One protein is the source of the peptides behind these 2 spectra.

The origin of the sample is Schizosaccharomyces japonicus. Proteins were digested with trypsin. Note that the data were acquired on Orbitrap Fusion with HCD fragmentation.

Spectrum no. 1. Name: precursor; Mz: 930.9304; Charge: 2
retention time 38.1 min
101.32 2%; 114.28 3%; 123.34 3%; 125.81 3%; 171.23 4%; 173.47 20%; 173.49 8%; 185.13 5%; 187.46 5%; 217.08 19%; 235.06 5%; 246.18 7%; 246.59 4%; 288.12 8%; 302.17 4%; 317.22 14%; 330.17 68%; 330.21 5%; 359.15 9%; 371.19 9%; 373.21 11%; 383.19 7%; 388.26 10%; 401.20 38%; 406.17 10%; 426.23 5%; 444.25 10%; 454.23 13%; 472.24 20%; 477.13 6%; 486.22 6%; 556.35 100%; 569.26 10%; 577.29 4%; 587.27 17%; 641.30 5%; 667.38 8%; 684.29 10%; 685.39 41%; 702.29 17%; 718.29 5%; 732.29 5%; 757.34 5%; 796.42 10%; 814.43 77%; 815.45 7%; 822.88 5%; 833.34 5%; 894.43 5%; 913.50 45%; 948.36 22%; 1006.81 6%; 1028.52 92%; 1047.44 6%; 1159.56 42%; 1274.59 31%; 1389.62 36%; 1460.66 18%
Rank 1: TDLAADDMDVEEPAAAVK
ID confidence: 99%
Marked peaks: y6 (556.35); y10 (1028.52); y8 (814.43); b3 (330.17); y9 (913.50); y11 (1159.56); y7 (685.39); b4 (401.20); y13 (1389.62); y12 (1274.59); b9 (948.36); b5 (472.24); b2 (217.08); y14 (1460.66); b7 (702.29); b6 (587.27); y3 (317.22); b5-H2O (454.23); a4 (373.21); a5 (444.25); b7-H2O (684.29); y4 (388.26); y8-H2O (796.42); b6-H2O (569.26); internal DLAA (371.19); y7-H2O (667.38); b4-H2O (383.19); y2 (246.18); internal DDMD (477.13); b10 (1047.44); y16^2 (822.88); internal LA (185.13); y15-H2O^2 (757.34); b8 (833.34); a3 (302.17)

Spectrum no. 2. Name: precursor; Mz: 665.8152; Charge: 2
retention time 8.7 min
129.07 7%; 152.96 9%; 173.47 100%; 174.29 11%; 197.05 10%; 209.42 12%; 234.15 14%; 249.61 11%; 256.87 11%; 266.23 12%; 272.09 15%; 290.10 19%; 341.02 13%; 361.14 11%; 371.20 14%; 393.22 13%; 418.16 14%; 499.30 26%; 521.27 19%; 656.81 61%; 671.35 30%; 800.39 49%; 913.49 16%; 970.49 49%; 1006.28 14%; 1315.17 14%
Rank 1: SSDAGLEGDKHSK
ID confidence: 99%
Marked peaks: precursor-H2O^2 (656.81); y9 (970.49); y7 (800.39); y6 (671.35); y4 (499.30); y10^2 (521.27); b3 (290.10); b3-H2O (272.09); b5 (418.16); y3 (371.20); y2 (234.15); b4 (361.14); internal AG (129.07)

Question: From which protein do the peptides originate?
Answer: Nucleolar protein 56 (nop56, B6K2A9).

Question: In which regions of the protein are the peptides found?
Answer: TDLAADDMDVEEPAAAVK (433-450), SSDAGLEGDKHSK (474-486).

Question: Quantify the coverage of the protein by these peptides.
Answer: Sequence coverage is 6% (31 of 495 residues).